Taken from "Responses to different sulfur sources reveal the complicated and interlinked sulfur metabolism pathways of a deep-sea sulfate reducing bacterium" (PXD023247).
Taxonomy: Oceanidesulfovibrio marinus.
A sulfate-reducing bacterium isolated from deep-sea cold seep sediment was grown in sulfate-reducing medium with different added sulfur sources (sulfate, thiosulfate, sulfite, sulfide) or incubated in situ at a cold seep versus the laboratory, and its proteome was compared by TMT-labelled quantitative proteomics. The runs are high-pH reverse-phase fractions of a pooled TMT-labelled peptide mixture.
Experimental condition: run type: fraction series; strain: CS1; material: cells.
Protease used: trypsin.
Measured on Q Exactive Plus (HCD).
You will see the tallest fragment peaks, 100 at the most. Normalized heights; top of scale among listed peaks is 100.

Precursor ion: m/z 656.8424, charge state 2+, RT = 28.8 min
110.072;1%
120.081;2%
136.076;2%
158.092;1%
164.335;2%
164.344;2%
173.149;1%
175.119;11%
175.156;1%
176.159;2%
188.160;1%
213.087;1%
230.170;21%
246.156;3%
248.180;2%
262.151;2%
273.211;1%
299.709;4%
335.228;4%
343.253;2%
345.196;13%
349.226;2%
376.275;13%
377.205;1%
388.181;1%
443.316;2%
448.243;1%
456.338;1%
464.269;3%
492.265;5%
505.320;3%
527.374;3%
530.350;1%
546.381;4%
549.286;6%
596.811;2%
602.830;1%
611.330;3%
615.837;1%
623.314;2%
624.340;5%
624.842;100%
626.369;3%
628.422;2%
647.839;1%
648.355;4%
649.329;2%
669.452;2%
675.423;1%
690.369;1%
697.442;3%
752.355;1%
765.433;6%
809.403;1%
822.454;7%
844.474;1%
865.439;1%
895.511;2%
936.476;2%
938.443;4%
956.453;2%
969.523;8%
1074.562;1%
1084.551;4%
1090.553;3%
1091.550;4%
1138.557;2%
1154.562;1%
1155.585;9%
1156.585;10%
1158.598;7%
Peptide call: (+229.16)-M(+15.99)AIEAFTER (good)
Error: +0.5 ppm; Matched intensity: 46%; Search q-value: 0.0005; Source protein: Carbon monoxide dehydrogenase (cooS, A0ABX6NDV2); Location: 388-396; Taxon: Oceanidesulfovibrio marinus; Neutral mass: 1311.670 Da; Residues whose order the peaks leave open: A5-E8
Assignments:
| m/z | ion |
|---|---|
| 120.081 | imm. F |
| 158.092 | y1-NH3 |
| 175.119 | y1 |
| 230.170 | whole tag |
| 377.205 | b1 |
| 388.181 | y3-NH3 |
| 448.243 | b2 |
| 623.314 | y5 |
| 624.842 | prec-CH4SO^2+ |
| 626.369 | b4-CH4SO |
| 647.839 | prec-H2O^2+ |
| 690.369 | b4 |
| 752.355 | y6 |
| 844.474 | b6-CH4SO |
| 865.439 | y7 |
| 936.476 | y8 |
| 1074.562 | b8-CH4SO |
| 1138.557 | b8 |
Probably co-isolated: (+229.16)-DFGPYEK(+229.16) [z=2] - y1 376.275, b2 492.265, y2 505.320, b3 549.286, y4 765.433, b5 809.403, y5 822.454, b6 938.443, y6 969.523